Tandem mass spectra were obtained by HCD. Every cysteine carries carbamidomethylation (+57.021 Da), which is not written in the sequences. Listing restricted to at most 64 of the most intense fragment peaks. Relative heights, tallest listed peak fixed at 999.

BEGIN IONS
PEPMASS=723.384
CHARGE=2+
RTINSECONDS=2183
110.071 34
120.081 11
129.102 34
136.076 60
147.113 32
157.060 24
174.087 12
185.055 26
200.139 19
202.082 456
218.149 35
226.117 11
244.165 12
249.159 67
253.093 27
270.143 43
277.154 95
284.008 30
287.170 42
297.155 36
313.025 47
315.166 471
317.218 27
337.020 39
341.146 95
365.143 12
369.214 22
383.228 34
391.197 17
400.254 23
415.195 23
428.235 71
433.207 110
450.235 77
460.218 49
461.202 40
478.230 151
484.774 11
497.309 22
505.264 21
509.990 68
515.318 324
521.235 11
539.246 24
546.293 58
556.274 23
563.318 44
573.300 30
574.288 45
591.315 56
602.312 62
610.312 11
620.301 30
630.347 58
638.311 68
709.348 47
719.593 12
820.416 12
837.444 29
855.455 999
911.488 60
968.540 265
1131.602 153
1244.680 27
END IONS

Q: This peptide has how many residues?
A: It has 13 residues.

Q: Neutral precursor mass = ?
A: First m/z − 1.00728, then × 2: 1444.753 Da.

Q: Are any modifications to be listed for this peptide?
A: No modifications to list.

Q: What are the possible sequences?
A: SNLYLPQDPTVAK
Certainty: secure
Alternatives: none close

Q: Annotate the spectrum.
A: 129.10 is y1-H2O; 136.08 is Imm-Y; 147.11 is y1; 174.09 is a2; 185.06 is b2-NH3; 200.14 is y2-H2O; 202.08 is b2; 218.15 is y2; 226.12 is int PQ; 249.16 is int LY-CO; 277.15 is int LY; 287.17 is a3; 297.16 is b3-H2O; 315.17 is b3; 317.22 is y3; 341.15 is int PQD; 369.21 is int PTVA; 391.20 is int NLY; 400.25 is y4-H2O; 428.24 is y8^2; 450.24 is a4; 460.22 is b4-H2O; 461.20 is b4-NH3; 478.23 is b4; 484.77 is y9^2; 497.31 is y5-H2O; 515.32 is y5; 539.25 is int PQDPT; 563.32 is a5; 573.30 is b5-H2O; 574.29 is b5-NH3; 591.32 is b5; 630.35 is y6; 638.31 is int PQDPTV; 837.44 is y8-H2O; 855.46 is y8; 968.54 is y9; 1131.60 is y10; 1244.68 is y11

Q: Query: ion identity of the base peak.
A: That peak, m/z 855.455, is y8: the last 8 residues (PQDPTVAK), charge 1+.